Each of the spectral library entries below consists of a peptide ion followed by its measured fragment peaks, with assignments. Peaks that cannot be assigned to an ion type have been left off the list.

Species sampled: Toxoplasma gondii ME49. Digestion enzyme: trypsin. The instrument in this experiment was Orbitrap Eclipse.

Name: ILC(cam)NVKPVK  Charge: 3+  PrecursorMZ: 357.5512
84.080  33 (K-NH3 immonium)
86.096  100 (L/I immonium)
129.102  36 (y1-H2O)
130.086  20 (y1-NH3)
133.043  7 (C(cam) immonium)
147.113  30 (y1)
199.180  8 (a2)
246.181  4 (y2)
325.224  3 (y3-H2O)
343.234  20 (y3)
374.149  9 (int. C(cam)NV)
388.164  2 (int. LC(cam)N)
422.739  6 (y7++)
453.320  2 (y4-H2O)
471.330  6 (y4)
684.435  10 (y6)
844.473  5 (y7)
Probability correct: 99%

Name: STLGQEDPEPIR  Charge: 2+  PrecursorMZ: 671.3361
101.070  3 (Q immonium)
161.091  10 (a2)
171.075  10 (b2-H2O)
175.118  14 (y1)
189.086  17 (b2)
284.160  21 (b3-H2O)
299.171  6 (int. LGQ)
302.171  3 (b3)
315.129  3 (int. GQE)
341.182  4 (b4-H2O)
359.193  5 (b4)
368.231  4 (y3-NH3)
385.255  29 (y3)
430.155  3 (int. GQED)
611.351  100 (y5)
662.829  4 (precursor-NH3++)
726.377  15 (y6)
855.420  15 (y7)
983.482  7 (y8)
1023.479  6 (y9-NH3)
1024.476  8 (y9-NH3 13C)
1040.500  25 (y9)
1153.590  3 (y10)
Probability correct: 99%